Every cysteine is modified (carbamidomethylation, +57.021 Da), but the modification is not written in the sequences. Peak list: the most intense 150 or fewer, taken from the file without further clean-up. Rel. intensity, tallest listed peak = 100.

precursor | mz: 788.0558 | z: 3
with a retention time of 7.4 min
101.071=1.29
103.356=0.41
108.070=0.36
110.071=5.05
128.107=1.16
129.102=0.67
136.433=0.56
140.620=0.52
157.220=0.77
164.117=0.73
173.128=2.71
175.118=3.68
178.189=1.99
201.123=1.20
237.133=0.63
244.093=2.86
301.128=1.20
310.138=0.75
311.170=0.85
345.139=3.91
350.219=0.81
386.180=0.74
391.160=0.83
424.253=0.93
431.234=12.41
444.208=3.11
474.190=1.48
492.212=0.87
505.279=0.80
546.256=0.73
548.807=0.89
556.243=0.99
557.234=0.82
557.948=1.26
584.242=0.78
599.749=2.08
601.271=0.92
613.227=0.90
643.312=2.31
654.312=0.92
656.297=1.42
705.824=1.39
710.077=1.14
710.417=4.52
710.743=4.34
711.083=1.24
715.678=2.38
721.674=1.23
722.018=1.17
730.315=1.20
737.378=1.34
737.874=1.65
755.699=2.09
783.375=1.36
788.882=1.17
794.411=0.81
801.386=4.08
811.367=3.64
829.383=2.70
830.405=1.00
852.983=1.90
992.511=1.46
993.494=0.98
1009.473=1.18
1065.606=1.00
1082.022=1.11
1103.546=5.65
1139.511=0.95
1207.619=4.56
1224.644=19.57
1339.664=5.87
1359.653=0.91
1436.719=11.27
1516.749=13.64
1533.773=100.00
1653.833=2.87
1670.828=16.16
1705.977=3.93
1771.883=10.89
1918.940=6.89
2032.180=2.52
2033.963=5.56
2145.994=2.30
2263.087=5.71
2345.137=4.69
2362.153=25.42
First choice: VTQDFTHPPDQSPLRPDAANR
Estimated confidence: firm
Modified residues: none
Chemical formula: C101H156N32O34
Calculated monoisotopic mass: 2361.1462 Da
Error: -0.3 ppm
Share of listed intensity explained: 77%
Bond coverage: 15 of 20
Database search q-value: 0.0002
Order taken from the database: Q11-S12, P13-R15, A18-N20
Ion assignments:
- 175.118: y_1
- 431.234: y_4
- 546.256: y_5
- 643.312: y_6
- 505.279: y_9 2+
- 1224.644: y_11
- 1339.664: y_12
- 1436.719: y_13
- 1533.773: y_14
- 1670.828: y_15
- 1771.883: y_16
- 1918.940: y_17
- 2033.963: y_18
- 2263.087: y_20
- 201.123: b_2
- 444.208: b_4
- 829.383: b_7
- 992.511: y_9-NH3
- 1207.619: y_11-NH3
- 1516.749: y_14-NH3
- 311.170: b_3-H2O
- 811.367: b_7-H2O
- 173.128: a_2
- 801.386: a_7
- 2362.153: p
- 244.093: int(QD)
- 310.138: int(PPD)
- 345.139: int(TQD)
- 386.180: int(FTH)
- 391.160: int(QDF)
- 101.071: imm Q
- 110.071: imm H

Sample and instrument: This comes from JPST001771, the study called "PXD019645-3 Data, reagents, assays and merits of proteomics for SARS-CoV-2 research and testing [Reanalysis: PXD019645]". Conditions of this sample: material: cells. Proteolytic enzyme: trypsin. The instrument was Orbitrap Fusion Lumos.